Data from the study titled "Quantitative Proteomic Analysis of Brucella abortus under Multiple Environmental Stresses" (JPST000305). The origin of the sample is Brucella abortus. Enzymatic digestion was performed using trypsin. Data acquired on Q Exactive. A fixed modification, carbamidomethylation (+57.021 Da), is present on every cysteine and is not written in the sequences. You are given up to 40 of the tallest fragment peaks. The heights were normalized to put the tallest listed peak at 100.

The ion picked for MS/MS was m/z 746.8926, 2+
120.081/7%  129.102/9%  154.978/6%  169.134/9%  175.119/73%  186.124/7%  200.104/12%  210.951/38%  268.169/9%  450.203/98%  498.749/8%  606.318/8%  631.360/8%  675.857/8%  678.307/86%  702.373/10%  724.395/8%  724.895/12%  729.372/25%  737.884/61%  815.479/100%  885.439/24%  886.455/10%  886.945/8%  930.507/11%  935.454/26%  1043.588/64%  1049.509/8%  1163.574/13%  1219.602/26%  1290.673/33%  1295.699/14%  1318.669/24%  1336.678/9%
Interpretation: AAGLDIDLSGGGLGVR + a sodium ion in place of a proton (+21.982 Da) (site open) (fairly high, 90%)
Protein match: Glutathione-dependent peroxiredoxin (BruAb1_0500, Q57EP3)
Species: Brucella abortus
Neutral mass: 1491.771 Da
Fragment assignments:
120.081/7%[?]  129.102/9%[?]  154.978/6%[?]  169.134/9%[?]  175.119/73%[y1]  186.124/7%[?]  200.104/12%[b3]  210.951/38%[?]  268.169/9%[?]  450.203/98%[b5]  498.749/8%[?]  606.318/8%[?]  631.360/8%[?]  675.857/8%[y14^2+]  678.307/86%[b7]  702.373/10%[y15-H2O^2+]  724.395/8%[?]  724.895/12%[?]  729.372/25%[?]  737.884/61%[precursor-H2O^2+]  815.479/100%[y9]  885.439/24%[?]  886.455/10%[?]  886.945/8%[?]  930.507/11%[y10]  935.454/26%[b10]  1043.588/64%[y11]  1049.509/8%[?]  1163.574/13%[y12-NH3]  1219.602/26%[b14]  1290.673/33%[a15]  1295.699/14%[?]  1318.669/24%[b15]  1336.678/9%[?]